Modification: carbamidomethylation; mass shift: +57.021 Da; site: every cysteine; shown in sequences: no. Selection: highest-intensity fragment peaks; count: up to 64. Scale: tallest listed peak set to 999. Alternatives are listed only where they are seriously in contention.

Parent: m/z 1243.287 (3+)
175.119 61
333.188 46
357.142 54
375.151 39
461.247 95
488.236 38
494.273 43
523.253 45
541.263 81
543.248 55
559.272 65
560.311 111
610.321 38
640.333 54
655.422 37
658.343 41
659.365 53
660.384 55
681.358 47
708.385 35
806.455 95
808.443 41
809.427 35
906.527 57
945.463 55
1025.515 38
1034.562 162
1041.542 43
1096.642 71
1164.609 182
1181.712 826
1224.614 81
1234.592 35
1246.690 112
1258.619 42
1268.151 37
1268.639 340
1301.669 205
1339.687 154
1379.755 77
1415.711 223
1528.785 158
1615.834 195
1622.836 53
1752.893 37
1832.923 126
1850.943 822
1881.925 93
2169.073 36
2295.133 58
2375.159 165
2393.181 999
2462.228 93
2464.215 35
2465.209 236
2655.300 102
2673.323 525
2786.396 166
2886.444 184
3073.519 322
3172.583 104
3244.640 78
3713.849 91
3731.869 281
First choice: GSTELAVWTLHAAPGATSEPHSLNHEEVFVVQTGR
Estimated confidence: fairly high, 90%
Chemical formula: C164H251N47O53
Share of listed intensity explained: 13%
Backbone bonds with an ion: 12 of 34
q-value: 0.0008
Source protein: Cupin domain protein (SRIMR7_40195, A0ABY3ZIZ9)
Position in protein: 28-62
Taxon: Streptomyces rimosus
Precursor neutral mass: 3726.839 Da
Residues whose order the peaks leave open: G1-E4, W8-T9, L10-A12, A13-E26, E27-V28, F29-V30, T33-G34
Annotated peaks:
175.119 y1
333.188 y3
357.142 b4-H2O
375.151 b4
461.247 y4
488.236 b5
541.263 b6-H2O
559.272 b6
560.311 y5
640.333 b7-H2O
658.343 b7
806.455 y7
945.463 b9
1034.562 y9
1258.619 y24-NH3^2+
2462.228 y23

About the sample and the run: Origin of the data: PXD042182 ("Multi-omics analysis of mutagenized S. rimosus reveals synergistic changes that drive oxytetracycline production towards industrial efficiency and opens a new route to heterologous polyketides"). The sample was sourced from Streptomyces rimosus subsp. rimosus. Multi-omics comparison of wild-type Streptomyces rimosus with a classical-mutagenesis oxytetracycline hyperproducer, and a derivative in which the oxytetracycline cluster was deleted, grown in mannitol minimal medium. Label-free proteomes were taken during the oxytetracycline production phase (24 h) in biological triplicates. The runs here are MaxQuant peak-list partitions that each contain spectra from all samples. Sample conditions: material: cells. Proteolysis was carried out with trypsin. These spectra were measured on Q Exactive HF. Multiply charged fragments may be listed at their singly charged m/z, since the data were charge-deconvoluted.